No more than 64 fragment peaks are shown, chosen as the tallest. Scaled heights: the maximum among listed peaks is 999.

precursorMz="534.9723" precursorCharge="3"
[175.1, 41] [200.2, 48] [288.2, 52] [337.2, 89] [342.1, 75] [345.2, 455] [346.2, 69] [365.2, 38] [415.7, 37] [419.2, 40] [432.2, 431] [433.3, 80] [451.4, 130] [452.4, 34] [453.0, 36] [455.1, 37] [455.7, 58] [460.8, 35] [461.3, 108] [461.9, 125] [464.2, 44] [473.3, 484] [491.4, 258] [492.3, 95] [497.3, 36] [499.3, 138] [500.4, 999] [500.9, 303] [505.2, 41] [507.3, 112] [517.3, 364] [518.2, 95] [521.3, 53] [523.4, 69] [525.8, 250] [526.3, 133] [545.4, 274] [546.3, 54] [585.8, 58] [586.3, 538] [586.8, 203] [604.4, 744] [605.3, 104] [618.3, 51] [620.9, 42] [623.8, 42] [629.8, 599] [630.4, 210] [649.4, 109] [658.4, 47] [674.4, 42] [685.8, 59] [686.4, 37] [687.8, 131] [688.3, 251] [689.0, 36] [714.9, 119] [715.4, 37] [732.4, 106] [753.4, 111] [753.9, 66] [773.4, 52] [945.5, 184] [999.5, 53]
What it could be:
#1 [TMTpro]-DALPEDLLSGIR, 0.99
Modified residues: a TMTpro tag on the N-terminus
Molecular formula: C64[13C]7H120N16[15N]2O23
Mass error: +0.1 ppm
Explained intensity: 56%
Backbone bonds with an ion: 9 of 11
Protein: Putative two-component system response regulator (KY5_3847, A0A291QBN3)
Location: 105-116
Taxon: Streptomyces formicae
Measured neutral mass: 1601.895 Da
Assignments: 175.1 is y1, 288.2 is y2, 345.2 is y3, 432.2 is y4, 433.3 is y4 13C, 473.3 is b6(2+) or b2-H2O, 491.4 is b2, 492.3 is b2 13C, 500.4 is y9(2+), 545.4 is y5, 546.3 is y5 13C, 586.8 is b8(2+), 604.4 is b3, 605.3 is b3 13C, 620.9 is b9-H2O(2+), 629.8 is b9(2+), 649.4 is b10-H2O(2+), 658.4 is y6, 714.9 is b11(2+), 773.4 is y7, 945.5 is b6, 999.5 is y9

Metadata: Material from Streptomyces formicae was analysed. Recorded for this sample: material: whole-cell biomass; medium: SFM agar; time: 5 days growth. The protein sample was treated with trypsin for digestion. Acquisition: CID on Orbitrap Eclipse. Expect fragment mass errors of up to 0.5 m/z.